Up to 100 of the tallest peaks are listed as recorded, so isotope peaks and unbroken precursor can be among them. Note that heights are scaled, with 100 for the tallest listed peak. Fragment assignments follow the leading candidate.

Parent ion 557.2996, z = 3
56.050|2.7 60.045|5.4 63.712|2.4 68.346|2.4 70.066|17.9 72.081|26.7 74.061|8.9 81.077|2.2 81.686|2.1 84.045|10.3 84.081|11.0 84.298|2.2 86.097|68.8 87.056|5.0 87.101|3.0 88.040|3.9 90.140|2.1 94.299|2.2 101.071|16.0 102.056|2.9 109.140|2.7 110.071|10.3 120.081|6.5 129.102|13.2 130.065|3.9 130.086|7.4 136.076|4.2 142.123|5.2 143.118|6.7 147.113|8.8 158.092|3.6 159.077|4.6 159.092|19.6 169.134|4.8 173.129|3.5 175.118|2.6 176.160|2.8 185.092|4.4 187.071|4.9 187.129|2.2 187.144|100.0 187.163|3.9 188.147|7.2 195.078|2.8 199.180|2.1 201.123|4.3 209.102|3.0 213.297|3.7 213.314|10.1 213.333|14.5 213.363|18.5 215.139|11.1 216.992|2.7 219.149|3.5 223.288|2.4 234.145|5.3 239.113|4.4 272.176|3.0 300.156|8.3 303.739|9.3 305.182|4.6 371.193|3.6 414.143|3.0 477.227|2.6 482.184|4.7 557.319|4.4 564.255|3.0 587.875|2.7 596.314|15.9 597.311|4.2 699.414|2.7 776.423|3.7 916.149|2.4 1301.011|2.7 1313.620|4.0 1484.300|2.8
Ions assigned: y1 +K 147.113, y1++ 74.061, y2 +S 234.145, y3 +A 305.182, y5 +GD 477.227, y6 +S 564.255, y8 +VL 776.423, b2 +TI 215.139, y1-H2O 129.102, y1-NH3 130.086, a2 187.144, int. AS 159.077, int. LS-CO 173.129, int. DA 187.071, int. LS 201.123, int. HA 209.102, int. TH 239.113, int. IDA 300.156, int. DALA 371.193, imm S 60.045, imm V 72.081, imm K-NH3 84.081, imm L/I 86.097, imm D 88.040, imm H 110.071, imm L/I 13C 87.101, a2 13C 188.147
Match: TIDALATHAVLSGDASK, 0.90
Modified residues: none | Molecular formula: C71H120N20O26 | Explained intensity: 56% | Bond coverage: 7 of 16 | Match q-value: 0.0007 | Taxon: Fructobacillus tropaeoli

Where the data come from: Species sampled: Fructobacillus tropaeoli. The sample: strain: CRL 2034; material: cell-free extract; medium: MRSf; time: 24 h growth; extract: size-exclusion chromatography selenium peak fraction, trypsin digest. Proteins were cut into peptides with trypsin. Instrument: Q Exactive HF, HCD.